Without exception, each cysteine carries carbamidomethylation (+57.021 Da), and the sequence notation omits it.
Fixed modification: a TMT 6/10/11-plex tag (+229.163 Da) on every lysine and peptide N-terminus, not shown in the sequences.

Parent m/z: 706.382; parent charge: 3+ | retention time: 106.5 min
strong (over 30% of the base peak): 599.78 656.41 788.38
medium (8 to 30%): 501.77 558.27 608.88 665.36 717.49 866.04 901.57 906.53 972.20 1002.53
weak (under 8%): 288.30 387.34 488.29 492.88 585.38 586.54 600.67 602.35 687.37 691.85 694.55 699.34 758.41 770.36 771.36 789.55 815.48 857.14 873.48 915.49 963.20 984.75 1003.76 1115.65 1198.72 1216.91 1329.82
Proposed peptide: TSPATADEITIADNTVIR, 0.99
Formula: C87[13C]4H154N23[15N]O33
Intensity explained: 94%
Bonds covered: 12 of 17
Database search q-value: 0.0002
Organism: Paratrimastix pyriformis
Observed mass: 2116.124 Da
Order not shown by the fragments: T1-A4, A6-D7, E8-I9
Identified fragments:
288.30: y2
387.34: y3
488.29: y4
602.35: y5
717.49: y6
788.38: y7
901.57: y8
501.77: y9²⁺
586.54: b4
687.37: b5
873.48: b7
1216.91: b10
608.88: b10²⁺
1329.82: b11
665.36: b11²⁺
815.48: b14²⁺
866.04: b15²⁺
915.49: b16²⁺
972.20: b17²⁺
585.38: y5-NH3
699.34: y6-H2O
770.36: y7-H2O
1198.72: b10-H2O
599.78: b10-H2O²⁺
656.41: b11-H2O²⁺
691.85: b12-H2O²⁺
857.14: b15-H2O²⁺
906.53: b16-H2O²⁺
963.20: b17-H2O²⁺
558.27: y10²⁺ or b9²⁺
1002.53: b8 or y9
789.55: y7 isotope

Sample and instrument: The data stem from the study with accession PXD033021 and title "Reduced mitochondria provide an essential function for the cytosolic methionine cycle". Species sampled: Paratrimastix pyriformis. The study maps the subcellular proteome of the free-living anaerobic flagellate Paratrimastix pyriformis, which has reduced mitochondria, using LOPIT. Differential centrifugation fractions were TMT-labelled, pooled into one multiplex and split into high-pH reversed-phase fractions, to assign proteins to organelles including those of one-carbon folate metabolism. Recorded for this sample: material: cells; tmt channels: differential centrifugation subcellular fractions (LOPIT). Enzyme used for proteolysis: trypsin. Measured on Orbitrap Fusion (CID). Fragment masses are of low resolution, good to about 0.5 m/z.